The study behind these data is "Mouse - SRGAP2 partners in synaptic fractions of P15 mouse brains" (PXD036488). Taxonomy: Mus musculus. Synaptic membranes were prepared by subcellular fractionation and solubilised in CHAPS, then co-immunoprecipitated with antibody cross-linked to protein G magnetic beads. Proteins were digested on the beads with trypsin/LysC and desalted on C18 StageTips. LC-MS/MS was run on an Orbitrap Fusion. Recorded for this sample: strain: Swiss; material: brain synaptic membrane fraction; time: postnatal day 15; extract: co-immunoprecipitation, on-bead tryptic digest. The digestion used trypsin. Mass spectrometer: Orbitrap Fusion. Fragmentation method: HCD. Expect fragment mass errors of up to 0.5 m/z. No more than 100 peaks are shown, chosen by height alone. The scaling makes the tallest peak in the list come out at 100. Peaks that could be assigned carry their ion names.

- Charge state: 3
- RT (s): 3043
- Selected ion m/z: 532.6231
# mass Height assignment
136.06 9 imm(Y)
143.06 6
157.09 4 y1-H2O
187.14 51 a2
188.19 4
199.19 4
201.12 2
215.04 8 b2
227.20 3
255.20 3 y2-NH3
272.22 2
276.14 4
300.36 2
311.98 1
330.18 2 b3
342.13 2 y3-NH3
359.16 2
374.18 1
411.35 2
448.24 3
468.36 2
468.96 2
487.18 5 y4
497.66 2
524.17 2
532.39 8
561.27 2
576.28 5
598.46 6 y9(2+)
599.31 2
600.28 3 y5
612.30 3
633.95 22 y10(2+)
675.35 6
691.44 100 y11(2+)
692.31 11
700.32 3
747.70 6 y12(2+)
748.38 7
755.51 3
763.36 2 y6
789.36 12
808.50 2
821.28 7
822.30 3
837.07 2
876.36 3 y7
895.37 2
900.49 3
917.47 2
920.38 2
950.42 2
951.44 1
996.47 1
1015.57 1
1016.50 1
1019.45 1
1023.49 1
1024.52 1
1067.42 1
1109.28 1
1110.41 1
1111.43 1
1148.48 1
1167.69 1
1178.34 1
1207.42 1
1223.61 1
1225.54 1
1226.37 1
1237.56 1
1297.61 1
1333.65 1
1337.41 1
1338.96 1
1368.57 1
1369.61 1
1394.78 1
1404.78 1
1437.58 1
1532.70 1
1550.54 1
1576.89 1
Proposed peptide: TLDAYRLYLQSPR (99%)
Modifications: none
Elemental formula: C72H114N20O21
Calculated monoisotopic mass: 1594.8467 Da
Bond coverage: 8 of 12
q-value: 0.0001
Protein: Plakophilin-4 (Pkp4, Q68FH0)
Position in protein: 1123-1135
Residues the ladder does not order: Y5-R6, Q10-R13